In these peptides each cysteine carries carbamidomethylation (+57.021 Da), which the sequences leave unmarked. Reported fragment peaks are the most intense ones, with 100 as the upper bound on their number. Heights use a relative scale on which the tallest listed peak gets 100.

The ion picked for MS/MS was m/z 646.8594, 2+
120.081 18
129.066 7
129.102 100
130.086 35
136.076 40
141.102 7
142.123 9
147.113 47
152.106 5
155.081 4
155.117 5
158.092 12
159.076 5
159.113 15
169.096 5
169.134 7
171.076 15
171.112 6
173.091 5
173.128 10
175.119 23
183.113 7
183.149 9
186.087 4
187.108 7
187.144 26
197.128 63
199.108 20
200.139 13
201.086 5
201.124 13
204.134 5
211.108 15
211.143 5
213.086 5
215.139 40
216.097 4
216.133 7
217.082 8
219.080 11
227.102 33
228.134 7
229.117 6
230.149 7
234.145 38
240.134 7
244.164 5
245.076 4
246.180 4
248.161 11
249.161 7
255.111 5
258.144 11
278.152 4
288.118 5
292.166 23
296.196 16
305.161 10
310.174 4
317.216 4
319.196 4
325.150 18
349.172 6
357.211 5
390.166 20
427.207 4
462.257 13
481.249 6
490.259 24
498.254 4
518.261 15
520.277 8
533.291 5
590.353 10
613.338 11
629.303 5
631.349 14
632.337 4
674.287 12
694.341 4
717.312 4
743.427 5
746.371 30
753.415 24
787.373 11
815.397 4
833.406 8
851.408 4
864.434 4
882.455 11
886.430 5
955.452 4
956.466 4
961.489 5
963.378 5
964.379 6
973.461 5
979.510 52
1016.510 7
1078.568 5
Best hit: LTVPEYKLDSK (almost certain)
Modifications: none
Formula: C59H97N13O19
Monoisotopic mass: 1291.7024 Da
Mass error: +1.5 ppm
Matched intensity: 52%
Bond coverage: 9 of 10
Protein match: Probable glycine dehydrogenase (decarboxylating) subunit 2 (gcvPB, P62031)
Residues: 20-30
Stretches of unproven order: L1-T2
Marked peaks: 129.102 -> y1-H2O, 130.086 -> y1-NH3, 136.076 -> Y immonium, 147.113 -> y1, 187.144 -> a2, 197.128 -> b2-H2O, 215.139 -> b2, 216.133 -> y2-H2O, 234.145 -> y2, 296.196 -> b3-H2O, 349.172 -> y3, 357.211 -> internal KLD, 390.166 -> internal PEY, 462.257 -> y4, 481.249 -> y8-H2O++, 490.259 -> y8++, 518.261 -> internal PEYK, 520.277 -> internal YKLD, 590.353 -> y5, 631.349 -> internal PEYKL, 746.371 -> internal PEYKLD, 753.415 -> y6, 882.455 -> y7, 979.510 -> y8

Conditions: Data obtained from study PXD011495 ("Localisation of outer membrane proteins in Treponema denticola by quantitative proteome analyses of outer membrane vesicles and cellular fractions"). The sample originates from Treponema denticola ATCC 35405. The sample: strain: ATCC 35405. The digest was prepared with trypsin. Instrument of acquisition: Q Exactive.